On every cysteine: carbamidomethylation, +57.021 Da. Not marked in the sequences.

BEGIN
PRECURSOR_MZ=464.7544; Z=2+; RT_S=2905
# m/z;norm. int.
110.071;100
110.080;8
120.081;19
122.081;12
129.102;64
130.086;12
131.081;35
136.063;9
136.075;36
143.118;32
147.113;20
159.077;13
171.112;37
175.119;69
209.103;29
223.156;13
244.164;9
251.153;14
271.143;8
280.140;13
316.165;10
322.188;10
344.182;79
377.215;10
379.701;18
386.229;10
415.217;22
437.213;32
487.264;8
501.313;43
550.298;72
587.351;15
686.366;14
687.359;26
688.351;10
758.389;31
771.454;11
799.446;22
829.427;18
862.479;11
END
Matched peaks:
y1 +R: 175.119
y3 +FD: 437.213
y4 +L: 550.298
y5 +H: 687.359
y5²⁺: 344.182
y6 +A: 758.389
y6²⁺: 379.701
y7 +A: 829.427
y7²⁺: 415.217
b2 +VA: 171.112
a2: 143.118
internal-AH: 209.103
internal-AAH: 280.140
internal-AHL: 322.188
H immonium: 110.071
F immonium: 120.081
Peptide: VAAHLFDR
Posterior probability: 0.99
PTMs: none | Error: +1.7 ppm | Matched intensity: 59% | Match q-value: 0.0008 | Protein match: Phosphoribosylformylglycinamidine synthase (purL, Q1LM77) | Residues: 136-143 | Measured neutral mass: 927.494 Da | Specificity: one end was not made by the enzyme | Residues whose order the peaks leave open: F6-D7

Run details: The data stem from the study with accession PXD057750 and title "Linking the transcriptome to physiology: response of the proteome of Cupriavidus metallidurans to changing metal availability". Organism: Cupriavidus metallidurans CH34. Sample details: medium: Tris-buffered mineral salt medium with sodium gluconate. The sample was digested using trypsin. Measured on Orbitrap Exploris 480 (HCD).